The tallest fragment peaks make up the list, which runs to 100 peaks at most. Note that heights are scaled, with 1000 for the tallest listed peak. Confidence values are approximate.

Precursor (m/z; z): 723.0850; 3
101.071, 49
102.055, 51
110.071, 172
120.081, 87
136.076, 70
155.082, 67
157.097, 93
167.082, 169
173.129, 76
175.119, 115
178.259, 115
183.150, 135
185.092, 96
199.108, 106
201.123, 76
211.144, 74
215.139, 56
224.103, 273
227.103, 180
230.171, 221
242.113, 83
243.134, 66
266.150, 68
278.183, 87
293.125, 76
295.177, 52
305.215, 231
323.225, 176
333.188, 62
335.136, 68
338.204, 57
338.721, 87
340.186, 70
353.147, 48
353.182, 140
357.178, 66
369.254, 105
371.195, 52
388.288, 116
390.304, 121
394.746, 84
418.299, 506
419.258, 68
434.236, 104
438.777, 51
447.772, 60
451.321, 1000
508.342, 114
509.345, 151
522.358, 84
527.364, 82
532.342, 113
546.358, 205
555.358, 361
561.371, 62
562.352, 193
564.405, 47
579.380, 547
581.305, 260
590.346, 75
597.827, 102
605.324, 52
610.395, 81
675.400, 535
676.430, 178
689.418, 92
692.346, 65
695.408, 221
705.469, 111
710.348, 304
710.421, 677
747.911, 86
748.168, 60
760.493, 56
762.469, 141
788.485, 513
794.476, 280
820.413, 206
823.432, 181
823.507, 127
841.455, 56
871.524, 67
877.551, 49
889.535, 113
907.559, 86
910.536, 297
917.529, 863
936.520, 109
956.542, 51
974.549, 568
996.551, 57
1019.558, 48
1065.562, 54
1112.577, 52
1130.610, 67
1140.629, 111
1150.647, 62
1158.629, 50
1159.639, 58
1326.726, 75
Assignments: 451.321: y1; 579.380: y2; 710.421: y3; 823.507: y4; 910.536: y5; 418.299: b1; 546.358: b2; 675.400: b3; 788.485: b4; 917.529: b5; 974.549: b6; 1158.629: b8; 561.371: y2-18; 562.352: y2-17; 956.542: b6-18; 1140.629: b8-18; 1326.726: b10-18; 390.304: a1; 760.493: a4; 889.535: a5; 155.082: int(GP); 157.097: int(PS-28); 167.082: int(PS-18); 173.129: int(SI-28); 185.092: int(PS); 201.123: int(SI); 215.139: int(EL-28); 224.103: int(GPS-18); 242.113: int(GPS); 243.134: int(EL); 353.182: int(QEL-18); 371.195: int(QEL); 101.071: Q immonium; 102.055: E immonium; 305.215: whole tag; 1159.639: b8 isotope
Possible identities:
1. (tmtpro)-LQELEGPSVSIMQK(tmtpro) (99%)
Mass error: +5.4 ppm; Backbone bonds with an ion: 12 of 13; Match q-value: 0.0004; Species: Mus musculus

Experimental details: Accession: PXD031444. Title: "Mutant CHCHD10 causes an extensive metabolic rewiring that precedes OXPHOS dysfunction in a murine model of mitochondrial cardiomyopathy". The biological source of the sample is Mus musculus. Sample conditions: material: heart. Proteins were proteolysed with trypsin. Spectra from Orbitrap Fusion Lumos, fragmentation method HCD.